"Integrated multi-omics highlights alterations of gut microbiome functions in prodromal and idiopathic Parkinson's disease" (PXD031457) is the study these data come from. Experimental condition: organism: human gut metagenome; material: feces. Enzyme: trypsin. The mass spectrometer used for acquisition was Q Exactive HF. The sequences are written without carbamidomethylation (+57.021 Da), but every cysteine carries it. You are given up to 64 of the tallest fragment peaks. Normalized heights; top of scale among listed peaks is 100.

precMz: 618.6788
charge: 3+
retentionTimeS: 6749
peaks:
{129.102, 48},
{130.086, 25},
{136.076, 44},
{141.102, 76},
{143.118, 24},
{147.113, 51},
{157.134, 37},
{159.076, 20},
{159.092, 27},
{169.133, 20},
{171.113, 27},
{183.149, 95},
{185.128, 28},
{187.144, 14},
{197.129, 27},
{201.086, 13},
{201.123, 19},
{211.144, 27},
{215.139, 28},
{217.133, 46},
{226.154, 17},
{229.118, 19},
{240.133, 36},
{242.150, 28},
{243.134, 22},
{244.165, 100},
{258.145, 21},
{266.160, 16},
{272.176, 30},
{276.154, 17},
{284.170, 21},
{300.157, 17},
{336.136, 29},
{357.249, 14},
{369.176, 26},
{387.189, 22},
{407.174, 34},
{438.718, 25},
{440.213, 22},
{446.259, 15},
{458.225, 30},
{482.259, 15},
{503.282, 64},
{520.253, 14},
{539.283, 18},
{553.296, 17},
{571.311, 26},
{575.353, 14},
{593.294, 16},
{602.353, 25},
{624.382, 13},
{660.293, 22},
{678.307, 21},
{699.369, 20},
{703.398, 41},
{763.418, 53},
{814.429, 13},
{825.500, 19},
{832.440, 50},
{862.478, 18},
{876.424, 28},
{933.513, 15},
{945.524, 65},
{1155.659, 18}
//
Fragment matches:
147.113 → y(1) +K
276.154 → y(2) +E
446.259 → y(4) +GI
503.282 → y(5) +G
602.353 → y(6) +V
703.398 → y(7) +T
832.440 → y(8) +E
945.524 → y(9) +I
1155.659 → y(11) +PI
159.076 → b(2) +AS
258.145 → b(3) +V
387.189 → b(4) +E
458.225 → b(5) +A
571.311 → b(6) +L
699.369 → b(7) +Q
129.102 → y(1)-H2O
130.086 → y(1)-NH3
814.429 → y(8)-H2O
240.133 → b(3)-H2O
369.176 → b(4)-H2O
440.213 → b(5)-H2O
553.296 → b(6)-H2O
300.157 → int. VEA
Potential peptides:
1. ASVEALQPIIETVGGIEK, probability 99%
Modifications: none; Molecular formula: C82H140N20O28; Calculated monoisotopic mass: 1853.0146 Da; Share of listed intensity explained: 37%; Measured neutral mass: 1853.015 Da